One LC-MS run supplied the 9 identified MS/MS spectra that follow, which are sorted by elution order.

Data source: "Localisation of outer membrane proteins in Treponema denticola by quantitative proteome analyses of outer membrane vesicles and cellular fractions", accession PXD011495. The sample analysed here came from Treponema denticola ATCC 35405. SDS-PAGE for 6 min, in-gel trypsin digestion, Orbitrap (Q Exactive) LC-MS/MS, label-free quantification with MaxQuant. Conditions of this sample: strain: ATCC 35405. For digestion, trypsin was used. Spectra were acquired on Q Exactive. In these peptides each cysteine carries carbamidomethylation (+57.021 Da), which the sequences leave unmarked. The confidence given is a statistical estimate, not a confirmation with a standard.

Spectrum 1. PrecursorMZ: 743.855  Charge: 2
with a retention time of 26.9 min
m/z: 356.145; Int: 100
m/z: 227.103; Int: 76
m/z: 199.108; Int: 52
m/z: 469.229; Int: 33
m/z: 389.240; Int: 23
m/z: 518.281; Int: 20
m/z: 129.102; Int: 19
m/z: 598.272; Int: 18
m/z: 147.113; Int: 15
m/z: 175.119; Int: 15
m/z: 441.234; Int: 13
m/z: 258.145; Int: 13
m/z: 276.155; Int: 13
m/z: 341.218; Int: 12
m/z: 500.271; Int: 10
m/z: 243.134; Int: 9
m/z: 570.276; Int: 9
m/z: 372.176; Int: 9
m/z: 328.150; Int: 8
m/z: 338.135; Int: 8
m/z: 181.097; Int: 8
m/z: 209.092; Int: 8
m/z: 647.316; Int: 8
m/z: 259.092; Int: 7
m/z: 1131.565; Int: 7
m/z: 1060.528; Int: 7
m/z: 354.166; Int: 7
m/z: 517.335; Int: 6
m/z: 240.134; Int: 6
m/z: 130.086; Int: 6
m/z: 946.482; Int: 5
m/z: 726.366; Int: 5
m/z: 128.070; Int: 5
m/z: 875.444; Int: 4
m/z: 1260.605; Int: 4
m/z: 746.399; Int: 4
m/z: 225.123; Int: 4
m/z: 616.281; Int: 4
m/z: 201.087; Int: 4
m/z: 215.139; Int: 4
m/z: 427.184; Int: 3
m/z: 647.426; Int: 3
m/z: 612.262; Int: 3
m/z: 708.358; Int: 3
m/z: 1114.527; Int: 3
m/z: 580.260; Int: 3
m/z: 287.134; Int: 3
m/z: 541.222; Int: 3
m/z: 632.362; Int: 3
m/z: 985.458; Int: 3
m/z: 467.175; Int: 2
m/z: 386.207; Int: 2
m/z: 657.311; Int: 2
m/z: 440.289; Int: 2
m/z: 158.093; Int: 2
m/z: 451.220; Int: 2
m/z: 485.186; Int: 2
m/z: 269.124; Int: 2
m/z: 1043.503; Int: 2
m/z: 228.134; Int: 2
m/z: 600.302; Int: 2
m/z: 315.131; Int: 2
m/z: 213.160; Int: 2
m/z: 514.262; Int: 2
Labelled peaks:
| m/z | ion |
|---|---|
| 147.11 | y1 +K |
| 276.16 | y2 +E |
| 389.24 | y3 +L |
| 517.34 | y4 +K |
| 632.36 | y5 +D |
| 746.40 | y6 +N |
| 875.44 | y7 +E |
| 946.48 | y8 +A |
| 1060.53 | y9 +N |
| 1131.57 | y10 +A |
| 1260.61 | y11 +E |
| 227.10 | b2 +[Delta:H(2)C(2)]-EA |
| 356.15 | b3 +E |
| 427.18 | b4 +A |
| 541.22 | b5 +N |
| 612.26 | b6 +A |
| 129.10 | y1-H2O |
| 130.09 | y1-NH3 |
| 258.15 | y2-H2O |
| 1043.50 | y9-NH3 |
| 1114.53 | y10-NH3 |
| 209.09 | b2-H2O |
| 338.14 | b3-H2O |
| 128.07 | a1 |
| 199.11 | a2 |
| 328.15 | a3 |
| 201.09 | internal-AE |
| 215.14 | internal-LE-CO |
| 225.12 | internal-LE-H2O |
| 243.13 | internal-LE |
| 315.13 | internal-EAN |
Hits:
* [Delta:H(2)C(2)]-EAEANAENDKLEK	0.90

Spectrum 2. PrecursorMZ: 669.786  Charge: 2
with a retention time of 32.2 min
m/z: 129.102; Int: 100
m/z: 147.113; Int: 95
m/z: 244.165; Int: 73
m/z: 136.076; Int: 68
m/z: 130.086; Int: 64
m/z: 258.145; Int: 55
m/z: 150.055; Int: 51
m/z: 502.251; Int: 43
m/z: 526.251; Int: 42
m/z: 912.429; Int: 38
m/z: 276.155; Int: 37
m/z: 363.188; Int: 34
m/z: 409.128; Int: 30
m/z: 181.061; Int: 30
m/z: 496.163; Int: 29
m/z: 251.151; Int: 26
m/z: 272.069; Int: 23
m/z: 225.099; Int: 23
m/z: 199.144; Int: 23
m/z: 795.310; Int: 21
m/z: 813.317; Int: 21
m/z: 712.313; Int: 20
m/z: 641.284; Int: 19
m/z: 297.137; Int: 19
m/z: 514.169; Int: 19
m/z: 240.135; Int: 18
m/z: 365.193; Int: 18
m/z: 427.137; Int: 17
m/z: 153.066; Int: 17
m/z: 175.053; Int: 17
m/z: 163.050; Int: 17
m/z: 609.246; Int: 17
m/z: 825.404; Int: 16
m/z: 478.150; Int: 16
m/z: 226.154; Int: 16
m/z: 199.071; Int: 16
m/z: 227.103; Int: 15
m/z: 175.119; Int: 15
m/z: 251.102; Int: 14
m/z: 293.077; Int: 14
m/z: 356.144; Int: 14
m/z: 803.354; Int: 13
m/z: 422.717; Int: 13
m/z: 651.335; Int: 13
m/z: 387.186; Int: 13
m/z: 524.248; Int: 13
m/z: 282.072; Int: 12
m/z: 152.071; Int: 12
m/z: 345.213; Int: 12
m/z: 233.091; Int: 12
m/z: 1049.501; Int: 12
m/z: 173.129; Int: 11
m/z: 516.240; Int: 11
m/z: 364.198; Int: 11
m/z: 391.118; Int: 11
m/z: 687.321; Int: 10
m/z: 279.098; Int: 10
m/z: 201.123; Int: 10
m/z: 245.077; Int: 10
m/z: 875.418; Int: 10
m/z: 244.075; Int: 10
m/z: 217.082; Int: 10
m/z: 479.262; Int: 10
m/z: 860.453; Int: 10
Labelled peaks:
| m/z | ion |
|---|---|
| 147.11 | y1 +K |
| 276.16 | y2 +E |
| 363.19 | y3 +S |
| 526.25 | y4 +Y |
| 641.28 | y5 +D |
| 712.31 | y6 +A |
| 825.40 | y7 +I |
| 912.43 | y8 +S |
| 1049.50 | y9 +H |
| 427.14 | b3 +[Acetyl]-CSH |
| 514.17 | b4 +S |
| 813.32 | b7 +IAD |
| 129.10 | y1-H2O |
| 130.09 | y1-NH3 |
| 258.15 | y2-H2O |
| 516.24 | y9-H2O++ |
| 272.07 | b2-H2O |
| 409.13 | b3-H2O |
| 496.16 | b4-H2O |
| 609.25 | b5-H2O |
| 795.31 | b7-H2O |
| 175.05 | a1 |
| 173.13 | internal-SI-CO |
| 199.07 | internal-SE-H2O |
| 201.12 | internal-SI |
| 217.08 | internal-SE |
| 225.10 | internal-SH |
| 233.09 | internal-YS-H2O |
| 251.10 | internal-YS |
| 279.10 | internal-DY |
| 387.19 | internal-SIAD |
| 136.08 | imm Y |
Hits:
* [Acetyl]-CSHSIADYSEK	0.90

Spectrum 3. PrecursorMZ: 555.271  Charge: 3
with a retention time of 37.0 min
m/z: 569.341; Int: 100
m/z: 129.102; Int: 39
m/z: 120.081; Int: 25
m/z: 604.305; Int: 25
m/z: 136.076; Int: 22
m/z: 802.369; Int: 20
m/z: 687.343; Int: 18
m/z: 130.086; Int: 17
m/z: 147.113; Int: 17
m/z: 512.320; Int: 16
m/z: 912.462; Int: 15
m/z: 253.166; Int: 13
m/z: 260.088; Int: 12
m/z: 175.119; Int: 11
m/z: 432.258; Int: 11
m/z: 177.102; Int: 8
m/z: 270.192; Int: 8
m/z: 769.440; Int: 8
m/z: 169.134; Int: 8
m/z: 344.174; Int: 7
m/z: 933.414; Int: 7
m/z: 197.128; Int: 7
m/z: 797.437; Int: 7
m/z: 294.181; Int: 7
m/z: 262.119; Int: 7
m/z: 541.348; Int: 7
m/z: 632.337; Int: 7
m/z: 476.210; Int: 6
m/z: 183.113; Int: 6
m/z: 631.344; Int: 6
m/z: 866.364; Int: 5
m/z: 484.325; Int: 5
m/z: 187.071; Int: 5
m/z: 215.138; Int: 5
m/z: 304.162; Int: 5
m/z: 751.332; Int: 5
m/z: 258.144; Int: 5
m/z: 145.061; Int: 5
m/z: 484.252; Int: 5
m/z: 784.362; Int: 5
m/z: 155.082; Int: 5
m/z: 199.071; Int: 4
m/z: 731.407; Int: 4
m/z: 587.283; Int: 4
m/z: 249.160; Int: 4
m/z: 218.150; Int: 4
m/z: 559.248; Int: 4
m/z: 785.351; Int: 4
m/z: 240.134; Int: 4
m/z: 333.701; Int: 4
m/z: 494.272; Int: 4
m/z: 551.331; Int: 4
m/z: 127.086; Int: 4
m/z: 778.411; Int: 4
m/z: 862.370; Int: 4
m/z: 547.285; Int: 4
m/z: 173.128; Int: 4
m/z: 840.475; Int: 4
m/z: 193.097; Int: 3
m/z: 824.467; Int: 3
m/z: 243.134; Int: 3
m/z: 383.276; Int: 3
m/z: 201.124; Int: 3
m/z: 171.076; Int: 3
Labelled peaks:
| m/z | ion |
|---|---|
| 147.11 | y1 +K |
| 432.26 | y3 +RE |
| 547.29 | y4 +D |
| 604.31 | y5 +G |
| 866.36 | y7 +DM[Oxidation] |
| 270.19 | b2 +LR |
| 383.28 | b3 +I |
| 512.32 | b4 +E |
| 569.34 | b5 +G |
| 333.70 | b6++ +P |
| 797.44 | b7 +M |
| 912.46 | b8 +D |
| 129.10 | y1-H2O |
| 130.09 | y1-NH3 |
| 258.14 | y2-H2O |
| 587.28 | y5-NH3 |
| 687.34 | y6-CH4SO |
| 802.37 | y7-CH4SO |
| 933.41 | y8-CH4SO |
| 253.17 | b2-NH3 |
| 127.09 | b2-NH3++ |
| 551.33 | b5-H2O |
| 484.33 | a4 |
| 541.35 | a5 |
| 769.44 | a7 |
| 155.08 | internal-GP |
| 187.07 | internal-EG |
| 215.14 | internal-IE-CO |
| 243.13 | internal-IE |
Hits:
* LRIEGPMDM[Oxidation]GDREK selected as M+1	0.99

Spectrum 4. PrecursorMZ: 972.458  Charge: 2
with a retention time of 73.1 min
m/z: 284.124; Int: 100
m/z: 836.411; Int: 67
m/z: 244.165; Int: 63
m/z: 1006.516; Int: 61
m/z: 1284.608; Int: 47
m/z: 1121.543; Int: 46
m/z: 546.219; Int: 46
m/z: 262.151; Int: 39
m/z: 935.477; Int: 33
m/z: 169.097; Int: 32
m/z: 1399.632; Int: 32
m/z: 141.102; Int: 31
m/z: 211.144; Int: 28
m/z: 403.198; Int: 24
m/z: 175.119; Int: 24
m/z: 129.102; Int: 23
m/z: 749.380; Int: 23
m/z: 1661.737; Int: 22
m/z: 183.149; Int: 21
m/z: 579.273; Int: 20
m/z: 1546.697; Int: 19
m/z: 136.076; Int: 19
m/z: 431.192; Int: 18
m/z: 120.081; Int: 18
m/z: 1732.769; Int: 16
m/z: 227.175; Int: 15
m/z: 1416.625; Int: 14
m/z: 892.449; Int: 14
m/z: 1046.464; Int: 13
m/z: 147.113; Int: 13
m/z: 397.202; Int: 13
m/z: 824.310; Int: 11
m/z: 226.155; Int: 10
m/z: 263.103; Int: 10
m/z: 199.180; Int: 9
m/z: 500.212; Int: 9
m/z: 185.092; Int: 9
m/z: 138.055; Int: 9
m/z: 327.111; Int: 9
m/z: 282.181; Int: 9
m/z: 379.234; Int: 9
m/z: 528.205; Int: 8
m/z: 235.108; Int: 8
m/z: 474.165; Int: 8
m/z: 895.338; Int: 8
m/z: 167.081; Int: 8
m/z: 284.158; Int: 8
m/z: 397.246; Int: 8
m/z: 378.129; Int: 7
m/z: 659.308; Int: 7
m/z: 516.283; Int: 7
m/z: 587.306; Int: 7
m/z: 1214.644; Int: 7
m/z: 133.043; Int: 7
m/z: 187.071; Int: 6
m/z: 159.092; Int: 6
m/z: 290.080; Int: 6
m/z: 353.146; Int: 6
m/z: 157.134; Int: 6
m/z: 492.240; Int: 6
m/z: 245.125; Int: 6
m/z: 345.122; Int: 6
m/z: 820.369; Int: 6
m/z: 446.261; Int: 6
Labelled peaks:
| m/z | ion |
|---|---|
| 175.12 | y1 +R |
| 262.15 | y2 +S |
| 492.24 | y4 +TE |
| 579.27 | y5 +S |
| 749.38 | y7 +GL |
| 836.41 | y8 +S |
| 935.48 | y9 +V |
| 1006.52 | y10 +A |
| 1121.54 | y11 +D |
| 1284.61 | y12 +Y |
| 1399.63 | y13 +D |
| 1546.70 | y14 +F |
| 1661.74 | y15 +D |
| 1732.77 | y16 +A |
| 211.14 | b2 +IP |
| 282.18 | b3 +A |
| 659.31 | b6 +DFD |
| 245.13 | y2-NH3 |
| 183.15 | a2 |
| 141.10 | internal-PA-CO |
| 169.10 | internal-PA |
| 187.07 | internal-AD |
| 235.11 | internal-DF-CO |
| 263.10 | internal-DF |
| 284.12 | internal-PAD |
| 378.13 | internal-DFD |
| 431.19 | internal-PADF |
| 546.22 | internal-PADFD |
| 120.08 | imm F |
| 136.08 | imm Y |
Hits:
* IPADFDYDAVSGLSTESR selected as M+1	0.99

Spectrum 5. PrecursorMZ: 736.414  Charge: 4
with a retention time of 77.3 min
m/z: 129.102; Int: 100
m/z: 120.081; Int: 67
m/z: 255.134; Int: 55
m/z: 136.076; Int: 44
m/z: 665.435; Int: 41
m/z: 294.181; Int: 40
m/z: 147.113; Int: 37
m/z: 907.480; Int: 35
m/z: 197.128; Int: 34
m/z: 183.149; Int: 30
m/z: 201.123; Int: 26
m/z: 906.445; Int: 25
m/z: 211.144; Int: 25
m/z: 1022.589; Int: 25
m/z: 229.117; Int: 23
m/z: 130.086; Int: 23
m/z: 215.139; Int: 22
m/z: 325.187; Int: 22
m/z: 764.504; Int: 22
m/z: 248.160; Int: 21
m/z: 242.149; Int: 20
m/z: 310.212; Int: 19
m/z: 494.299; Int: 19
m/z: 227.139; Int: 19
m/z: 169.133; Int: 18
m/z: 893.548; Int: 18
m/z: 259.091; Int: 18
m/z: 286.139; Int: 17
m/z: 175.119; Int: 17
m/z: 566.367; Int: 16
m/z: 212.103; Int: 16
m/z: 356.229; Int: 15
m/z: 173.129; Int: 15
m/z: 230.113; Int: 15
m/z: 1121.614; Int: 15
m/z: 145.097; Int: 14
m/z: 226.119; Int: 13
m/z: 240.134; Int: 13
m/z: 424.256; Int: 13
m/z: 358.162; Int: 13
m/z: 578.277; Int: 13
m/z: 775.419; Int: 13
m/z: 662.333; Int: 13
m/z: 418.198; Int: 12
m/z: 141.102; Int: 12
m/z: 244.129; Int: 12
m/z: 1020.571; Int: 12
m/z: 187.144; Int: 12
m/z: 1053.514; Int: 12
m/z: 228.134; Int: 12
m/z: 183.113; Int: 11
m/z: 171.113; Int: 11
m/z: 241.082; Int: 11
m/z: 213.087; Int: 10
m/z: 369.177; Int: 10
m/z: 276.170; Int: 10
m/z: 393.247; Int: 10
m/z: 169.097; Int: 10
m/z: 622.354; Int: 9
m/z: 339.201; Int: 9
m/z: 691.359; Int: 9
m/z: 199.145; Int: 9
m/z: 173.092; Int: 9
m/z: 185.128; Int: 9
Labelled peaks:
| m/z | ion |
|---|---|
| 147.11 | y1 +K |
| 294.18 | y2 +F |
| 393.25 | y3 +V |
| 197.13 | y3++ |
| 494.30 | y4 +T |
| 622.35 | y5 +Q |
| 907.48 | y8 +GDL |
| 1020.57 | y9 +L |
| 1121.61 | y10 +T |
| 356.23 | b3 +KLN |
| 566.37 | b5 +PI |
| 665.44 | b6 +V |
| 764.50 | b7 +V |
| 893.55 | b8 +E |
| 1022.59 | b9 +E |
| 129.10 | y1-H2O |
| 130.09 | y1-NH3 |
| 276.17 | y2-H2O |
| 339.20 | b3-NH3 |
| 286.14 | internal-LGD |
| 310.21 | internal-PIV |
| 325.19 | internal-LNP |
| 358.16 | internal-VEE |
| 424.26 | internal-NPIV |
| 120.08 | imm F |
Hits:
* KLNPIVVEEIQSNDKLTLGDLQTVFK selected as M+1	0.98

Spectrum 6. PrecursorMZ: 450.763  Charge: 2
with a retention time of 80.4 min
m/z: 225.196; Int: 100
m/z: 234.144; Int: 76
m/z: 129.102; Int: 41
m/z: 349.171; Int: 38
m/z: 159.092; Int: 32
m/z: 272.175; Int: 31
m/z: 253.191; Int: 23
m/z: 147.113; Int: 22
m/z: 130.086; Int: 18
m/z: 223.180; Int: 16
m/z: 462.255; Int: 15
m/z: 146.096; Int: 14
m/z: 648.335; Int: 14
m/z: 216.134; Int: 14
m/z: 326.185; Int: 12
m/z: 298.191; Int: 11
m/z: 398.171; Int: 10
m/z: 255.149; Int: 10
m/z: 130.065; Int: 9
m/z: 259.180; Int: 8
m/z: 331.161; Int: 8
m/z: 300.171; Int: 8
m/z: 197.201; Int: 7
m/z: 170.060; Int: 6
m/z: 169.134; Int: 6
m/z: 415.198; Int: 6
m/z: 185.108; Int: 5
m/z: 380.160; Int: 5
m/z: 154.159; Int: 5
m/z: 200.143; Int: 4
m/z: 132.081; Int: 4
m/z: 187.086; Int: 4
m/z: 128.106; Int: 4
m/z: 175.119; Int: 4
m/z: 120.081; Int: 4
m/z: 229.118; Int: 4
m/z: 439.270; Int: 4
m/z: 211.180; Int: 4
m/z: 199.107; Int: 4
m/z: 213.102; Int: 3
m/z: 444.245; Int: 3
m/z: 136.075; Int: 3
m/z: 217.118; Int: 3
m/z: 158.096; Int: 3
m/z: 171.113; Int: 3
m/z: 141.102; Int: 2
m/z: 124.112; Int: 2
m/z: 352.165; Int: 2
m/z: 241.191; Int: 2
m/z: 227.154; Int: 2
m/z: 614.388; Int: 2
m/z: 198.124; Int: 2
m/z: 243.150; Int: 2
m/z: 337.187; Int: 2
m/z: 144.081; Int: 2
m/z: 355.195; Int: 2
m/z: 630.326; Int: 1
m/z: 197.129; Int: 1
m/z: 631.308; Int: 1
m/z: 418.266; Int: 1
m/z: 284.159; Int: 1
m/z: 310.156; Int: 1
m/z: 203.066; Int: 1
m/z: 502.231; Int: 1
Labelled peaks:
| m/z | ion |
|---|---|
| 147.11 | y1 +K |
| 234.14 | y2 +S |
| 349.17 | y3 +D |
| 462.26 | y4 +I |
| 648.34 | y5 +W |
| 253.19 | b2 +[Delta:H(2)C(2)]-LL |
| 439.27 | b3 +W |
| 129.10 | y1-H2O |
| 130.09 | y1-NH3 |
| 216.13 | y2-H2O |
| 217.12 | y2-NH3 |
| 331.16 | y3-H2O |
| 444.25 | y4-H2O |
| 630.33 | y5-H2O |
| 631.31 | y5-NH3 |
| 225.20 | a2 |
| 203.07 | internal-DS |
| 229.12 | internal-ID |
| 272.18 | internal-LW-CO |
| 300.17 | internal-LW |
| 415.20 | internal-WID |
| 502.23 | internal-WIDS |
| 159.09 | imm W |
Hits:
* [Delta:H(2)C(2)]-LLWIDSK	0.90

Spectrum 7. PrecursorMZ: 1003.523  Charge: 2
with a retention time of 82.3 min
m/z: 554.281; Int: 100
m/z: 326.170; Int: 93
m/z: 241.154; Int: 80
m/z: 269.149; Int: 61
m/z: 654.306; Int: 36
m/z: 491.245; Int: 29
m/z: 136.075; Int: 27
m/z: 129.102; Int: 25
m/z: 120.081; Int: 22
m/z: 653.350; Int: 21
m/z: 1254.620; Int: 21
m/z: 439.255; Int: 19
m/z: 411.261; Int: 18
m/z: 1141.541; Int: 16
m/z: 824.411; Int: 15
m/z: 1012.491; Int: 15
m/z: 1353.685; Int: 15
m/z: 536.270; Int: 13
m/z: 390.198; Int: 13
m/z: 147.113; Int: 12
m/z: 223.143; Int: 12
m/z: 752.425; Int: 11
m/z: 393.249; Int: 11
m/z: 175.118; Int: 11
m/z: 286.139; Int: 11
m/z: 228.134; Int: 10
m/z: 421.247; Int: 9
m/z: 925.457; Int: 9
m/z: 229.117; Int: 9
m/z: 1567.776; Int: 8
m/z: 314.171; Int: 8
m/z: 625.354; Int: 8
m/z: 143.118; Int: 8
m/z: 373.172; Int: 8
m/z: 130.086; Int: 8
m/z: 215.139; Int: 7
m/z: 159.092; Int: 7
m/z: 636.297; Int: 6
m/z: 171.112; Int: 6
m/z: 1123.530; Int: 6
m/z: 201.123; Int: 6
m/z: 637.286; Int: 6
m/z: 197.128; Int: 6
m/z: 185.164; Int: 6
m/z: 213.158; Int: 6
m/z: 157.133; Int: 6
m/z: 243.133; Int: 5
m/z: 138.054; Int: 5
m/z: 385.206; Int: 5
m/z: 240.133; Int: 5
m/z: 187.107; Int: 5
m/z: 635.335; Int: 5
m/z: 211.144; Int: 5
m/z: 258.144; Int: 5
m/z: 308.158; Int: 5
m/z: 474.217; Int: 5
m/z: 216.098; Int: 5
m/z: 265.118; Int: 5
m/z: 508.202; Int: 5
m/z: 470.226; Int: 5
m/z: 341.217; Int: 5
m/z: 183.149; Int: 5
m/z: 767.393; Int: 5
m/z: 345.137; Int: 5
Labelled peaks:
| m/z | ion |
|---|---|
| 147.11 | y1 +K |
| 390.20 | y3 +NE |
| 491.25 | y4 +T |
| 654.31 | y5 +Y |
| 767.39 | y6 +I |
| 824.41 | y7 +G |
| 925.46 | y8 +T |
| 1012.49 | y9 +S |
| 1141.54 | y10 +E |
| 1254.62 | y11 +I |
| 1353.69 | y12 +V |
| 1567.78 | y14 +DV |
| 269.15 | b2 +[Delta:H(2)C(2)]-EL |
| 326.17 | b3 +G |
| 439.26 | b4 +I |
| 554.28 | b5 +D |
| 653.35 | b6 +V |
| 752.43 | b7 +V |
| 129.10 | y1-H2O |
| 130.09 | y1-NH3 |
| 258.14 | y2-H2O |
| 373.17 | y3-NH3 |
| 474.22 | y4-NH3 |
| 636.30 | y5-H2O |
| 637.29 | y5-NH3 |
| 1123.53 | y10-H2O |
| 308.16 | b3-H2O |
| 421.25 | b4-H2O |
| 536.27 | b5-H2O |
| 635.34 | b6-H2O |
| 241.15 | a2 |
| 411.26 | a4 |
| 625.35 | a6 |
| 143.12 | internal-LG-CO |
| 171.11 | internal-LG |
| 185.16 | internal-VI-CO |
| 201.12 | internal-ID-CO |
| 213.16 | internal-VI |
| 215.14 | internal-IE-CO |
| 216.10 | internal-TN |
| 229.12 | internal-ID |
| 243.13 | internal-IE |
| 265.12 | internal-YT |
| 286.14 | internal-GID |
| 314.17 | internal-DVV |
| 345.14 | internal-TNE |
| 385.21 | internal-GIDV |
| 508.20 | internal-YTNE |
| 136.08 | imm Y |
Hits:
* [Delta:H(2)C(2)]-ELGIDVVIESTGIYTNEK	0.90

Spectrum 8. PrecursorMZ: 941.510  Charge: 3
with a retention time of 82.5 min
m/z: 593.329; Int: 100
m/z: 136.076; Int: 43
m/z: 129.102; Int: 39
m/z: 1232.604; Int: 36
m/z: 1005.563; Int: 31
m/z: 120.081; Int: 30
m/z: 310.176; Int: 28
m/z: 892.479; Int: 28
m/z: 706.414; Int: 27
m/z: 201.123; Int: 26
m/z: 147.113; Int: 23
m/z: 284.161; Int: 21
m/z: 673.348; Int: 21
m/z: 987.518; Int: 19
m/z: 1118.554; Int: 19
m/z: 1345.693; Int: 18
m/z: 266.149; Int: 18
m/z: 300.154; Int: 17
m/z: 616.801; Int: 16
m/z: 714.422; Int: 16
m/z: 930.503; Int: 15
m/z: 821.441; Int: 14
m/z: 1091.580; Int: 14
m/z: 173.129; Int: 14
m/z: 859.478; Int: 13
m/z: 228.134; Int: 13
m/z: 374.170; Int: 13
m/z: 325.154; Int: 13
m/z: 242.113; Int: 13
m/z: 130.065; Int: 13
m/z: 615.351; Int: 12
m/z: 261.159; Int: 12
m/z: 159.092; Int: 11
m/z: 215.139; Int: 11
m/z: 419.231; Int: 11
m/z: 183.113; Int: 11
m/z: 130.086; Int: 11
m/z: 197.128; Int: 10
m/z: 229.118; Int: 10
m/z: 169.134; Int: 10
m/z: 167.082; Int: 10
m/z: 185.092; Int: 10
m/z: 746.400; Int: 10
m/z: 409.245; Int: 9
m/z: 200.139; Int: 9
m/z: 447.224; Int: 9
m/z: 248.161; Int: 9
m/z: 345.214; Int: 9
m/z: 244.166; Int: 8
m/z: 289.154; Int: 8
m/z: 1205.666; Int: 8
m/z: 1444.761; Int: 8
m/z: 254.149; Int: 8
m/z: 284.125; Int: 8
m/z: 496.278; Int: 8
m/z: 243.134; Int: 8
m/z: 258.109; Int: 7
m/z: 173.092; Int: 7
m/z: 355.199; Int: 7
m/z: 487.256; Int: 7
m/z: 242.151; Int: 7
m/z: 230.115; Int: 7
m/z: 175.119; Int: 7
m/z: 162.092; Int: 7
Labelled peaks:
| m/z | ion |
|---|---|
| 147.11 | y1 +K |
| 310.18 | y2 +Y |
| 409.25 | y3 +V |
| 496.28 | y4 +S |
| 593.33 | y5 +P |
| 706.41 | y6 +I |
| 821.44 | y7 +D |
| 892.48 | y8 +A |
| 1005.56 | y9 +L |
| 1205.67 | y11 +SI |
| 615.35 | b5 |
| 714.42 | b6 +V |
| 930.50 | b8 +SE |
| 987.52 | b9 +G |
| 1118.55 | b10 +M |
| 1232.60 | b11 +N |
| 616.80 | b11++ |
| 1345.69 | b12 +I |
| 673.35 | b12++ |
| 1444.76 | b13 +V |
| 129.10 | y1-H2O |
| 130.09 | y1-NH3 |
| 167.08 | internal-PS-H2O |
| 173.09 | internal-TA |
| 173.13 | internal-VT-CO |
| 183.11 | internal-VT-H2O |
| 185.09 | internal-PS |
| 200.14 | internal-NI-CO |
| 201.12 | internal-VT |
| 215.14 | internal-EI-CO |
| 228.13 | internal-NI |
| 229.12 | internal-DI |
| 243.13 | internal-EI |
| 266.15 | internal-PSV-H2O |
| 284.16 | internal-PSV |
| 300.15 | internal-LAD |
| 374.17 | internal-PFE |
| 447.22 | internal-PSVY |
| 487.26 | internal-PFEI |
| 120.08 | imm F |
| 136.08 | imm Y |
Hits:
* KPFEIVSEGMNIVTASILADIPSVYK selected as M+1	0.99

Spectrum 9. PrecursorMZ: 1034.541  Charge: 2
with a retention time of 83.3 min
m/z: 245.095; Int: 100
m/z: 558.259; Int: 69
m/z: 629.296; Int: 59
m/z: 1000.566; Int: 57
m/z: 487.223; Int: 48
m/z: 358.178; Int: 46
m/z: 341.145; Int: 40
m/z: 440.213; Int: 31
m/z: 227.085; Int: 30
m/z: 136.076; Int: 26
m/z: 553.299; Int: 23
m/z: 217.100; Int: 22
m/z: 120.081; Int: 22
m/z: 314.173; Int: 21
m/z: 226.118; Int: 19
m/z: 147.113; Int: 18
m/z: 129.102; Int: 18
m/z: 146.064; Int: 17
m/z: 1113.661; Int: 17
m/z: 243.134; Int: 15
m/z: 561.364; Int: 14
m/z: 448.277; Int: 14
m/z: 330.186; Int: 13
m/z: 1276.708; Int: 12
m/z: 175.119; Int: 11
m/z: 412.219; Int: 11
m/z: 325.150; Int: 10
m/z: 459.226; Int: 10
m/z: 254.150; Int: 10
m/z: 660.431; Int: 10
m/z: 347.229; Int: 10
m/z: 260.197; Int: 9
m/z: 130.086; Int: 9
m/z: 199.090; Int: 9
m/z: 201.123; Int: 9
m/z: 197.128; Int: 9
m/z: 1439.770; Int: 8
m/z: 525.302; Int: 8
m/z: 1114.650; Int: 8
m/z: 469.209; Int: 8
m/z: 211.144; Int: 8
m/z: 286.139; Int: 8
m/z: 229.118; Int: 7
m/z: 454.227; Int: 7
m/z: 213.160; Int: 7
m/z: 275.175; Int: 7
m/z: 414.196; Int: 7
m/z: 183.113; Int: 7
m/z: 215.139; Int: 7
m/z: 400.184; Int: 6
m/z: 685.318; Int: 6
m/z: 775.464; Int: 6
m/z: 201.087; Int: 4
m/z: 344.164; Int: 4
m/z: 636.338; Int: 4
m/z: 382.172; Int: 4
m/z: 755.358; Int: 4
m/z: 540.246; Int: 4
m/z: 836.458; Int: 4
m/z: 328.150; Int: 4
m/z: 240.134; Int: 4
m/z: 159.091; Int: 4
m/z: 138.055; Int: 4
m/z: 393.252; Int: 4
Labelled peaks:
| m/z | ion |
|---|---|
| 147.11 | y1 +K |
| 260.20 | y2 +L |
| 347.23 | y3 +S |
| 448.28 | y4 +T |
| 561.36 | y5 +L |
| 660.43 | y6 +V |
| 1000.57 | y9 +PQD |
| 1113.66 | y10 +L |
| 1276.71 | y11 +Y |
| 1439.77 | y12 +Y |
| 245.10 | b2 +[Delta:H(2)C(2)]-M[Oxidation]A |
| 358.18 | b3 +I |
| 487.22 | b4 +E |
| 558.26 | b5 +A |
| 629.30 | b6 +A |
| 129.10 | y1-H2O |
| 130.09 | y1-NH3 |
| 227.09 | b2-H2O |
| 469.21 | b4-H2O |
| 540.25 | b5-H2O |
| 146.06 | a1 |
| 217.10 | a2 |
| 330.19 | a3 |
| 459.23 | a4 |
| 183.11 | internal-SL-H2O |
| 197.13 | internal-LT-H2O |
| 201.09 | internal-EA |
| 201.12 | internal-SL |
| 211.14 | internal-LP |
| 213.16 | internal-VL |
| 215.14 | internal-LT |
| 226.12 | internal-PQ |
| 243.13 | internal-IE |
| 314.17 | internal-AIE |
| 341.15 | internal-PQD |
| 440.21 | internal-PQDV |
| 454.23 | internal-LPQD |
| 553.30 | internal-PQDVL |
| 136.08 | imm Y |
Hits:
* [Delta:H(2)C(2)]-M[Oxidation]AIEAAYYLPQDVLTSLK	0.90